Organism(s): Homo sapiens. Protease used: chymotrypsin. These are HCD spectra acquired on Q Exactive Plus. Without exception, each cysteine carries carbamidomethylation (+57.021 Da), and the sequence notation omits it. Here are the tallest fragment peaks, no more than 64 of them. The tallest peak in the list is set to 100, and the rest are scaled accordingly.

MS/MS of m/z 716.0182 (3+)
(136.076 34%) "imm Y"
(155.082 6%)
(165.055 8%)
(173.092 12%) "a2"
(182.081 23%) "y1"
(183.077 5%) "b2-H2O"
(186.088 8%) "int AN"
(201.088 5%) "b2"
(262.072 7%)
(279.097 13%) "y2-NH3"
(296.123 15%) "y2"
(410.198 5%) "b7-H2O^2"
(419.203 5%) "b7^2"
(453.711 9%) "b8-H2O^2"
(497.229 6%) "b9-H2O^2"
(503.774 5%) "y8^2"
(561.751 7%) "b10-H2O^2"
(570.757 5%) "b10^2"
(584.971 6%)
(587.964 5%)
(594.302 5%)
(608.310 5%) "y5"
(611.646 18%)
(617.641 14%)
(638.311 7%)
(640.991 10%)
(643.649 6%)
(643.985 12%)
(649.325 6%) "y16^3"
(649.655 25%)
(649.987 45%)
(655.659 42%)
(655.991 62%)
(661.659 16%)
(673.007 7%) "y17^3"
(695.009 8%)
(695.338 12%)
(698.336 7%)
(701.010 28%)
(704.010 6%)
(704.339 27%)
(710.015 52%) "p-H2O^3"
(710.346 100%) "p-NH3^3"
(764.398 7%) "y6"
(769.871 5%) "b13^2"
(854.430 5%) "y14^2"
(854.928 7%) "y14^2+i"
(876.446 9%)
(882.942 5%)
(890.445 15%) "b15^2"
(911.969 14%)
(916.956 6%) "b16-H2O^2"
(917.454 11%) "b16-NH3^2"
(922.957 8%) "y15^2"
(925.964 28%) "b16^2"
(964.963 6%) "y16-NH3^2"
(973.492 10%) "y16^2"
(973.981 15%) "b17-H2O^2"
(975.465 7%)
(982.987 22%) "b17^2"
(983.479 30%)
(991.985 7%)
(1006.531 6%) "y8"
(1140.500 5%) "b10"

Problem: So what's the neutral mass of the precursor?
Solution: The neutral mass is 2145.033 Da, from (m/z − 1.00728) × 3.

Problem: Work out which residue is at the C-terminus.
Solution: Tyrosine, symbol Y.

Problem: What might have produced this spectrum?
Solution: EATHRNQSSENKRQLANY
Estimated confidence: 99%